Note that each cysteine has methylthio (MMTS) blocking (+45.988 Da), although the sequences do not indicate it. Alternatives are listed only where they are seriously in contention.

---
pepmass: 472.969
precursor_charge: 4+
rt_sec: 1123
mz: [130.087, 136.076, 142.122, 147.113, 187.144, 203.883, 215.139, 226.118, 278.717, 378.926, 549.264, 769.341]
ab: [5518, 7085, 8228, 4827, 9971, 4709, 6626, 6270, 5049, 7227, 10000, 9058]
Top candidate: LTSTHQSNHNGYSNSNK - 90%
PTMs: none
Molecular formula: C76H117N27O30
Explained intensity: 63%
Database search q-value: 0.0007
Protein: Protein LDB19 (LDB19, Q12502)
Peaks accounted for:
y1+: 147.11
y5+: 549.26
y7+: 769.34
b2+: 215.14
y1-NH3+: 130.09
a2+: 187.14
Y immonium: 136.08

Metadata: Biological source: Saccharomyces cerevisiae. The digestion used trypsin. Instrument | Q Exactive.